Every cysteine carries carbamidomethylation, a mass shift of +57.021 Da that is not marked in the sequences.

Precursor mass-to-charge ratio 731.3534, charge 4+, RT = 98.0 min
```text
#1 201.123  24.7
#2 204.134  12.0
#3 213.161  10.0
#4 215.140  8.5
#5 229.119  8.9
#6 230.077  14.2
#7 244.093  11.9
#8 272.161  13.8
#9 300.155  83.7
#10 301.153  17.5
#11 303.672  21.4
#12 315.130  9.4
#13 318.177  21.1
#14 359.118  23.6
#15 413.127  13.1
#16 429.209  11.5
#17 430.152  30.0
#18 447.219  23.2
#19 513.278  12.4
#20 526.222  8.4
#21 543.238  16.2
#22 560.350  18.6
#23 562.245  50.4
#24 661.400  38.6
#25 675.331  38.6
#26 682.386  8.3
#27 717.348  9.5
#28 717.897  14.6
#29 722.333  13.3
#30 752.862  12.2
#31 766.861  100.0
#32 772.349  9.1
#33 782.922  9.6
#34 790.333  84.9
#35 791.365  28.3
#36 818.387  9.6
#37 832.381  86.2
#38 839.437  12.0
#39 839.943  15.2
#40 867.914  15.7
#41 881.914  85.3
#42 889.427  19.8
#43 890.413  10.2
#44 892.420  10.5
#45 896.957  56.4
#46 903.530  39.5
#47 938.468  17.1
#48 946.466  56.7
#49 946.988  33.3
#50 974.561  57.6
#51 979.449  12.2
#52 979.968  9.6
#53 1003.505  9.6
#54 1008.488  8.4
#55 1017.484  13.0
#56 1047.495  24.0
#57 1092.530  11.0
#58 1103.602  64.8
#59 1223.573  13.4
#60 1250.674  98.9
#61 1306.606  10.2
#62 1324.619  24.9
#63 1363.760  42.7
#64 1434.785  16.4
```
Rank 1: AGRLDYSESLMTHAMVLTGVDLDENGK (0.99)
Formula: C123H200N34O44S2
Error: -1.9 ppm
Cleavages seen: 16 of 26
Protein match: Aminopeptidase (pepC, A0AAX1K125)
Organism: Streptococcus mutans
Observed mass: 2921.384 Da
Order not fixed by the main ion series: A1-D5, Y6-E8, H13-A14, T18-G19, V20-D21, G26-K27
Peaks accounted for:
ion	m/z
internal SL	201.123
y2	204.134
internal VL	213.161
internal LT	215.140
internal LD	229.119
internal EN	244.093
internal LTG	272.161
y3-17	301.153
y3	318.177
internal DEN	359.118
y4-18	429.209
y4	447.219
b5	513.278
y5	562.245
y6	675.331
b13-18^2	722.333
b14^2	766.861
y7-18	772.349
b15^2	832.381
b16^2	881.914
y8	889.427
b8	892.420
b9	979.449
b18-18^2	979.968
b19-18^2	1008.488
b19^2	1017.484
y10	1047.495
b10	1092.530
b11	1223.573
b12-18	1306.606
b12	1324.619
Probably co-isolated: GELVDNEALFEALETGTVKR, 3+, precursor 731.05. Ions: b3 300.155, y5 560.350, y6 661.400, y8 903.530, y9 974.561, y10 1103.602, y11 1250.674, y12 1363.760

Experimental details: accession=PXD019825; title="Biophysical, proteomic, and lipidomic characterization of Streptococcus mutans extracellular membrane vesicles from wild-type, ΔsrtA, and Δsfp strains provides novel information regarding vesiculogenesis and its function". Species: Streptococcus mutans serotype C. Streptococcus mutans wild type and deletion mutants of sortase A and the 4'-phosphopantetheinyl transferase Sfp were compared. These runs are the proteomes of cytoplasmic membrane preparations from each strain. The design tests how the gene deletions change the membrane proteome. Recorded for this sample: material: cytoplasmic membrane; medium: Terleckyj defined medium; genotype: wild type. The sample was digested using trypsin. Mass spectrometer: Q Exactive HF.